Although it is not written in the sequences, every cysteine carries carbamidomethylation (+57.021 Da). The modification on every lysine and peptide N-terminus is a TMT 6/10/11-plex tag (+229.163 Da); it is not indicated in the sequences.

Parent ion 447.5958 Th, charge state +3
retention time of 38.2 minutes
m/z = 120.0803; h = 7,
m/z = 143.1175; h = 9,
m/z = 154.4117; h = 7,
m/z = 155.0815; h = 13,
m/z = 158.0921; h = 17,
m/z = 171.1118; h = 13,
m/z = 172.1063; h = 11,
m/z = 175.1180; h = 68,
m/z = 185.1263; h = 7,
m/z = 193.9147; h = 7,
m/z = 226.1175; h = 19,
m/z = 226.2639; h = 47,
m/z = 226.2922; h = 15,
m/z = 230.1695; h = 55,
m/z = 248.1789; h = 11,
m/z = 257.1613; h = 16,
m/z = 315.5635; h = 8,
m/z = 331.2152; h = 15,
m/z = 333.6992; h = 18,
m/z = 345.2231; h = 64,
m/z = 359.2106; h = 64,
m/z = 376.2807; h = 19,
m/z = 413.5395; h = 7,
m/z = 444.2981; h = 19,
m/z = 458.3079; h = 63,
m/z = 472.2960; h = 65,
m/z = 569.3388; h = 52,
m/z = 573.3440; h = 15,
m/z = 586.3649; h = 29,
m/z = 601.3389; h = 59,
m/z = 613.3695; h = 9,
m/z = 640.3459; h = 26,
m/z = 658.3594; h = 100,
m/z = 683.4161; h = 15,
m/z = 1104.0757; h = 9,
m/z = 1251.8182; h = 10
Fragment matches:
| m/z | ion |
|---|---|
| 175.12 | y1+ |
| 345.22 | y3+ |
| 458.31 | y4+ |
| 586.36 | y5+ |
| 683.42 | y6+ |
| 359.21 | b1+ |
| 472.30 | b2+ |
| 601.34 | b3+ |
| 658.36 | b4+ |
| 158.09 | y1-NH3+ |
| 257.16 | y2-NH3+ |
| 569.34 | y5-NH3+ |
| 333.70 | y6-NH3++ |
| 640.35 | b4-H2O+ |
| 331.22 | a1+ |
| 444.30 | a2+ |
| 573.34 | a3+ |
| 143.12 | int. AV-CO |
| 155.08 | int. GP |
| 171.11 | int. AV |
| 185.13 | int. IA |
| 226.12 | int. PQ |
| 230.17 | cleaved tag |
Match: ELEGPQIAVR
Conf.: high
Mods: only the fixed ones
Molecular formula: C56[13C]4H102N15[15N]O18
Theoretical neutral mass: 1339.7663 Da
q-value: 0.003
Precursor neutral mass: 1339.766 Da
Order not fixed by the main ion series: A8-V9

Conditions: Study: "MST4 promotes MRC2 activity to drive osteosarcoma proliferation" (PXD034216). The material is from Homo sapiens. Recorded for this sample: strain: SaOS-2; material: osteosarcoma cells; tmt mix: MST4 overexpression and empty vector control, three replicates each. Protease used: trypsin. Mass spectrometer Orbitrap Fusion, fragmentation HCD.